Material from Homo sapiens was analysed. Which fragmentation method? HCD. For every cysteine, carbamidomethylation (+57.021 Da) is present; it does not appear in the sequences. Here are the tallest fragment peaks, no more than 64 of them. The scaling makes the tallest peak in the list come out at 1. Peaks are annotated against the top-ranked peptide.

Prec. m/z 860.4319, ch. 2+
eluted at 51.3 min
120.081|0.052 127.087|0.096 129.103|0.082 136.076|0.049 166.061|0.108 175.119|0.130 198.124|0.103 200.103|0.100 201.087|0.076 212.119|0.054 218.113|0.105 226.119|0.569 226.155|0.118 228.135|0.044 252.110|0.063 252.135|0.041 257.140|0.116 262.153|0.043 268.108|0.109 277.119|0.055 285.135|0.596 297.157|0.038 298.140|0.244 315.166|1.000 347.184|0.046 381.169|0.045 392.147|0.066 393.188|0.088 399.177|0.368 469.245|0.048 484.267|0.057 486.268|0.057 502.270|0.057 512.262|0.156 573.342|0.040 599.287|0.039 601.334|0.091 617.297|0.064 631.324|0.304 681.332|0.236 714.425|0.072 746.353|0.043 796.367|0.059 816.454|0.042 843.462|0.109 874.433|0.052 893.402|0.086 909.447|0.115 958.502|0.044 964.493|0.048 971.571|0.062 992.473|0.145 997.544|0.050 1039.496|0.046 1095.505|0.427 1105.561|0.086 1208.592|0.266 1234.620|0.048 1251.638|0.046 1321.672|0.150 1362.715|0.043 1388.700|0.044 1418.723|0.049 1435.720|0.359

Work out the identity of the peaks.
175.119: y(1)+
262.153: y(2)+
681.332: y(5)+
796.367: y(6)+
909.447: y(7)+
1095.505: y(9)+
1208.592: y(10)+
1321.672: y(11)+
1435.720: y(12)+
285.135: b(2)+
399.177: b(3)+
512.262: b(4)+
381.169: b(3)-H2O+
257.140: a(2)+
484.267: a(4)+
120.081: immonium F
136.076: immonium Y

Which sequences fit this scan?
1) FHNLLGEIDQQYSR	0.90

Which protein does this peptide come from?
Signal transducer and activator of transcription 3 (STAT3, P40763), residues 57 to 70.

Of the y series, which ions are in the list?
y1, y2, y5, y6, y7, y9, y10, y11 and y12.

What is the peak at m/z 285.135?
The peak at m/z 285.135 belongs to b(2)+, i.e. the first 2 residues (FH), charge 1+.